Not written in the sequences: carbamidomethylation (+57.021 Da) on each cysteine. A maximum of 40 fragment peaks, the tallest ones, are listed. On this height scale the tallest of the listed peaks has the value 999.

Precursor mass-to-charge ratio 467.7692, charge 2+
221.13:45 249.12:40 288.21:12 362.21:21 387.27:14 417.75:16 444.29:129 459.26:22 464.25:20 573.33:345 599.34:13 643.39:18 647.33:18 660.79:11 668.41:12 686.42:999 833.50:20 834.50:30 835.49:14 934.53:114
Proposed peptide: FTLIDGIR, uncertain, 60%
Observed mass: 933.524 Da
Assigned peaks: 221.13 is a2 | 249.12 is b2 | 288.21 is y2 | 362.21 is b3 | 459.26 is precursor-NH3 2+ | 573.33 is y5 | 647.33 is b6 | 668.41 is y6-H2O | 686.42 is y6 | 934.53 is precursor

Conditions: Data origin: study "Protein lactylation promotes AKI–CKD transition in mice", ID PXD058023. Organism of origin: Mus musculus. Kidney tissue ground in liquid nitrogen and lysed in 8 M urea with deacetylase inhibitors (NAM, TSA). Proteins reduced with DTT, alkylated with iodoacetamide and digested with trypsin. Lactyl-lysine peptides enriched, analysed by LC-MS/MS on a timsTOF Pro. Conditions of this sample: material: kidney. Cleavage enzyme: trypsin. The mass spectrometer used for acquisition was timsTOF Pro. The peak lists were processed by MaxQuant, which moves fragments of known charge to their 1+ m/z.